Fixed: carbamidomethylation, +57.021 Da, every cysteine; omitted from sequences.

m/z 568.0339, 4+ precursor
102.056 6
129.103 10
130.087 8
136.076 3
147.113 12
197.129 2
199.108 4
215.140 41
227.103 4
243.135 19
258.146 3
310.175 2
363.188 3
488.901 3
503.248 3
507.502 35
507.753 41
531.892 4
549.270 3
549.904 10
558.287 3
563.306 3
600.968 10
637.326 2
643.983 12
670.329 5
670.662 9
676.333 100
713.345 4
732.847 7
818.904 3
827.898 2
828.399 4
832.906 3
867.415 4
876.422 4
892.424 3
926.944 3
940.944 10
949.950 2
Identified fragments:
  147.113 y1 +K
  363.188 y3 +SE
  563.306 y5 +TV
  637.326 y11 2+
  600.968 y15 3+
  643.983 y16 3+ +E
  676.333 y17 3+ +P
  507.502 y17 4+
  243.135 b2 +LE
  129.103 y1-H2O
  130.087 y1-NH3
  258.146 y2-H2O
  215.140 a2
  199.108 internal EP-CO
  227.103 internal EP
  102.056 Imm-E
  507.753 y17 4+ M+1
Possible sequences:
#1 LEPEEQNRPNERVDTVSEK, 90%
Mods: none
Theoretical neutral mass: 2268.0982 Da
Mass error: +3.6 ppm
Matched intensity: 76%
Organism: Homo sapiens
Measured neutral mass: 2268.106 Da
Residues the ladder does not order: L1-E2, E5-R8, P9-D14, T15-V16, S17-E18

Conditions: The sample is from Homo sapiens. Recorded for this sample: material: colorectal tissue, microdissected cells (FFPE); clinical group: adenoma. Proteins were cut into peptides with trypsin. Peptides were fragmented with HCD.